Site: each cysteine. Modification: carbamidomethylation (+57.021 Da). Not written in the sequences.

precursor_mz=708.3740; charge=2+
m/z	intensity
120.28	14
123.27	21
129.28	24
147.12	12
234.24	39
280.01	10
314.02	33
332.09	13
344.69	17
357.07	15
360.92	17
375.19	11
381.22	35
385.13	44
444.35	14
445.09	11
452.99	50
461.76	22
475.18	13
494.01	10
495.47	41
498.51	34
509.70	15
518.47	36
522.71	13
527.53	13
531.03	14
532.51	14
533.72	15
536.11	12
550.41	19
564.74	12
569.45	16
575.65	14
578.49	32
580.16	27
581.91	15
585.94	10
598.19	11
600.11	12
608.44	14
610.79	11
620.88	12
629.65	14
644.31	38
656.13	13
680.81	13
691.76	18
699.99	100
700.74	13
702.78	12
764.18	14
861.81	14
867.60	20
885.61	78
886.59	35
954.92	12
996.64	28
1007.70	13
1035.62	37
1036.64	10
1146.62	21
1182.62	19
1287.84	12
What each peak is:
147.12 → y1
234.24 → y2
381.22 → y3
608.44 → y5
1146.62 → y10
461.76 → b8^2+
1035.62 → b9
1182.62 → b10
518.47 → b9^2+ or b4-H2O
1036.64 → b9 isotope
What it could be:
#1 LREHANSNLFSK | confident, 99%
Mods: none | Molecular formula: C61H98N20O19 | Monoisotopic mass: 1414.7317 Da | Precursor error: +1.2 ppm | Explained intensity: 18% | Source protein: PrkA family serine protein kinase (BK022_07615, A0A1S1P685) | Residues: 379-390

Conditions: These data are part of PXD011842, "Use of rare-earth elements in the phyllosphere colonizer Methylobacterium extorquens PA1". Source species: Methylorubrum extorquens PA1. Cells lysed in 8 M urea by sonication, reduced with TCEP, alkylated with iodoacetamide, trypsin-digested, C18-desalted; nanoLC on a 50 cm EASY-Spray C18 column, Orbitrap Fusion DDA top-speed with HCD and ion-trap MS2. Recorded for this sample: strain: PA1; material: bacterial cells. The protease here was trypsin. These are HCD spectra acquired on Orbitrap Fusion. Low-resolution MS/MS; allow 0.5 m/z on fragment masses.